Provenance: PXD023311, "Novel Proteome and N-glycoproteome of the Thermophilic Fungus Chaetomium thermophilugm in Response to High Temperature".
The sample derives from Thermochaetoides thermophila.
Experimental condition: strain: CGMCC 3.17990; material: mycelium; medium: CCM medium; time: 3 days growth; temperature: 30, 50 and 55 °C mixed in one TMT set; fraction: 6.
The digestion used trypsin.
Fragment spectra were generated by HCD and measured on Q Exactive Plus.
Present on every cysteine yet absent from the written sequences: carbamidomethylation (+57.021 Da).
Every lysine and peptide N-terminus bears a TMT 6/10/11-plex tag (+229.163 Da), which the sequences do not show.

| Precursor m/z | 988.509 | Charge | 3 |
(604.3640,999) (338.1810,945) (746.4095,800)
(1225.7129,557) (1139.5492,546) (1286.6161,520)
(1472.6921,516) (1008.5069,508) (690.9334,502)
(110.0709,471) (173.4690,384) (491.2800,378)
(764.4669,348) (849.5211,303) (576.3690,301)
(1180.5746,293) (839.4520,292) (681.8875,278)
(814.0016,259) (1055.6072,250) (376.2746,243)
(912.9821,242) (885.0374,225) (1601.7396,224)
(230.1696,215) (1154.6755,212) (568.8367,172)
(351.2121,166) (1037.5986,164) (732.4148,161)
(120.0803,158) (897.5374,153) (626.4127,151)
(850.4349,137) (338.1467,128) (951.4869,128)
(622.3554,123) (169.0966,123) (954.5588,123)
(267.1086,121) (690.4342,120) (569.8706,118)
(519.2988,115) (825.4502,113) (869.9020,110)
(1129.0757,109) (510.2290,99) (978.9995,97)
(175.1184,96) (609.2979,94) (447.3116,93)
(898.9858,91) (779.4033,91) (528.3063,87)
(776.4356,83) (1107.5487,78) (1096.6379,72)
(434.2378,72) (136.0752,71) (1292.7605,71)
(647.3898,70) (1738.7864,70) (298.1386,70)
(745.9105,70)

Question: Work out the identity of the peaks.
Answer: [(604.3640, "b3"), (338.1810, "y2"), (746.4095, "b12^2"), (1225.7129, "b10"), (1139.5492, "y11"), (1286.6161, "y12"), (1472.6921, "y13"), (1008.5069, "y10"), (110.0709, "imm(H)"), (491.2800, "b2"), (576.3690, "a3"), (1180.5746, "y22^2"), (839.4520, "b13^2"), (681.8875, "b11^2"), (1055.6072, "b8"), (912.9821, "b14^2"), (1601.7396, "y14"), (230.1696, "tag ion"), (1154.6755, "b9"), (1037.5986, "b8-H2O"), (120.0803, "imm(F)"), (897.5374, "b6"), (850.4349, "y8"), (338.1467, "internal-AHE"), (951.4869, "y9"), (954.5588, "b7"), (267.1086, "internal-HE"), (869.9020, "y15^2"), (510.2290, "y4"), (175.1184, "y1"), (609.2979, "y5"), (779.4033, "y7"), (136.0752, "imm(Y)"), (1738.7864, "y15")]

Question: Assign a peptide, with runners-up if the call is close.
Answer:
#1 FNIPPVGTVAHEWFMGTAAVVGDYR - 99%

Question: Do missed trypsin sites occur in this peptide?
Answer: Missed sites: 0.

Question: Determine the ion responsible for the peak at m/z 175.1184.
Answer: That peak, m/z 175.1184, is y1: the last residue (R), charge 1+.

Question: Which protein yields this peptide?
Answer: nicotinate phosphoribosyltransferase (CTHT_0058370, G0SCT6, Chaetomium thermophilum), residues 232 to 256.